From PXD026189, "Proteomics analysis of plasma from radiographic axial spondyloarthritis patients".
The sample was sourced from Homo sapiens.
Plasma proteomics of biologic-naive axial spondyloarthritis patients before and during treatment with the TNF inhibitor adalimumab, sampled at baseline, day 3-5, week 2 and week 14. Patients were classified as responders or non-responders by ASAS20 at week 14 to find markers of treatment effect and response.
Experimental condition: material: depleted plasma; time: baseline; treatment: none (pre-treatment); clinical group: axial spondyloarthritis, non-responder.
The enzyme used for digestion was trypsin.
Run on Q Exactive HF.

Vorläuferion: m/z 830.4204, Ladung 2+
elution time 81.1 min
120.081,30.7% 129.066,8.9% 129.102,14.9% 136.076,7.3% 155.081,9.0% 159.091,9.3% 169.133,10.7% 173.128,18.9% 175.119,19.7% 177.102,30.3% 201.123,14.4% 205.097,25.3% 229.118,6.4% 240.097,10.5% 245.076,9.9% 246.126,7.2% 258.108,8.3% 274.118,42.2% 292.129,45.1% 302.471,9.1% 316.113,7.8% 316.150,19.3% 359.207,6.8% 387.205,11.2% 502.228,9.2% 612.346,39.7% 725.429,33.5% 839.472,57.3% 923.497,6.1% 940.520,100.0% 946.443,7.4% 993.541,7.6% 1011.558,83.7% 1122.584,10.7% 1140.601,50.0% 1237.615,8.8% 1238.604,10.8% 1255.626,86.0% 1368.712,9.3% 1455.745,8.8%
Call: GFSLDEATNLN(-17.03)GGLLR (70%)
Ion assignments:
- 940.520: y9
- 1255.626: y12
- 1011.558: y10
- 839.472: y8
- 1140.601: y11
- 292.129: b3
- 274.118: b3-H2O
- 612.346: y6
- 725.429: y7
- 120.081: imm(F)
- 177.102: a2
- 205.097: b2
- 175.119: y1
- 316.150: SLD internal
- 173.128: SL-CO internal
- 201.123: SL internal
- 387.205: b4-H2O
- 1238.604: y12-NH3
- 1122.584: y11-H2O
- 245.076: DE internal
- 1368.712: y13
- 502.228: b5-H2O
- 1455.745: y14
- 1237.615: y12-H2O
- 316.113: DEA internal
- 993.541: y10-H2O
- 229.118: LD internal
- 923.497: y9-NH3